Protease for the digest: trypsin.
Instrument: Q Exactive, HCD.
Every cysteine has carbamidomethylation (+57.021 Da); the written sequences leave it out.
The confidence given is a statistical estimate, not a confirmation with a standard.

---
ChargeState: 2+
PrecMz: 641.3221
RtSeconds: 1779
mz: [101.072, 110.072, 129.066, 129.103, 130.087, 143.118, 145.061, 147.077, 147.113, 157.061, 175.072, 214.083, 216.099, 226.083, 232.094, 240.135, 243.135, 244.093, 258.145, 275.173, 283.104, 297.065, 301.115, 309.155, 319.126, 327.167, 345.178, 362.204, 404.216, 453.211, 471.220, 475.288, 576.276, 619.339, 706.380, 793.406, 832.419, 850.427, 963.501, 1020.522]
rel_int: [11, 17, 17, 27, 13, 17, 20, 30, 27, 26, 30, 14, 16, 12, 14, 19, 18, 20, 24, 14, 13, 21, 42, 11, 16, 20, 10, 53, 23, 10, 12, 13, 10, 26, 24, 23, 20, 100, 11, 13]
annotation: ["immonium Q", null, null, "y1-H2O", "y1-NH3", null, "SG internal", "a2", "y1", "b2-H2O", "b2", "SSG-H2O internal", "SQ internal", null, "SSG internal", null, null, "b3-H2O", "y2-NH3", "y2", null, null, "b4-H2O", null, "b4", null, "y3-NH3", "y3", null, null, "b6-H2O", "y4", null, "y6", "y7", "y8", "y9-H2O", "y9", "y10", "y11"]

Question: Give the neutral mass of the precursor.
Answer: By the relation M = (m/z − 1.00728) × 2, M is 1280.630 Da.

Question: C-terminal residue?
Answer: K (lysine).

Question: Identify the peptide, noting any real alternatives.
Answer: SSSGLGSSGSLSQK
ID confidence: near certain, 99%

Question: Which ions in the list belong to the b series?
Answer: b2 and b4.